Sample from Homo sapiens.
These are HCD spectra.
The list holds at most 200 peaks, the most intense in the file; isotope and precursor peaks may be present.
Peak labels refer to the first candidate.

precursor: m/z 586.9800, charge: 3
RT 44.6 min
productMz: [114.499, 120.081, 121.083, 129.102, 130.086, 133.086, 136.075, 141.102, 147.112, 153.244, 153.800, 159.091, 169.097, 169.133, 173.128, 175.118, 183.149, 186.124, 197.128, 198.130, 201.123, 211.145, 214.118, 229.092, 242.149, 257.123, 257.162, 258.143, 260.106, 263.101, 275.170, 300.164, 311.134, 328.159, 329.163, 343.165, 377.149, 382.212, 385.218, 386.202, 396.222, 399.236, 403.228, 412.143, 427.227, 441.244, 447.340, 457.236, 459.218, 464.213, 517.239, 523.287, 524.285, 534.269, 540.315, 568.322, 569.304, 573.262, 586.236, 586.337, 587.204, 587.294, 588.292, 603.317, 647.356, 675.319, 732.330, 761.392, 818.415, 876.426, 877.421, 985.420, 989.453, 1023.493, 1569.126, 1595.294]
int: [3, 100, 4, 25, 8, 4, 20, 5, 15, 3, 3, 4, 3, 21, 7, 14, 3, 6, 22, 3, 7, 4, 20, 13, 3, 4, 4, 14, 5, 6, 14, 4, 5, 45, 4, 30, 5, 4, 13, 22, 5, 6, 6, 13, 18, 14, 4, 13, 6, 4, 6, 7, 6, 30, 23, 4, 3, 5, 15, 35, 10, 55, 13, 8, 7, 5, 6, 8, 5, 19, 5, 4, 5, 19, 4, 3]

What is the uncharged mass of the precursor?
1757.918 Da, where the mass equals 3 times (m/z − 1.00728).

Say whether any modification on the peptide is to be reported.
No, none.

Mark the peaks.
147.112 y1+ +K | 275.170 y2+ +Q | 403.228 y3+ +Q | 534.269 y4+ +M | 647.356 y5+ +L | 761.392 y6+ +N | 876.426 y7+ +D | 1023.493 y8+ +F | 214.118 b2+ +VN | 328.159 b3+ +N | 427.227 b4+ +V | 540.315 b5+ +L | 129.102 y1-H2O+ | 130.086 y1-NH3+ | 257.162 y2-H2O+ | 258.143 y2-NH3+ | 385.218 y3-H2O+ | 386.202 y3-NH3+ | 517.239 y4-NH3+ | 311.134 b3-NH3+ | 523.287 b5-NH3+ | 186.124 a2+ | 300.164 a3+ | 399.236 a4+ | 169.133 PV-CO internal | 183.149 LP-CO internal | 197.128 PV internal | 211.145 LP internal | 229.092 NN internal | 257.123 QQ internal | 260.106 MQ internal | 263.101 FD internal | 441.244 NNVL internal | 573.262 PVFDN internal | 120.081 F immonium | 121.083 F immonium 13C | 198.130 PV internal 13C | 329.163 b3+ 13C

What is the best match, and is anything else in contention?
VNNVLPVFDNLMQQK (high, 99%)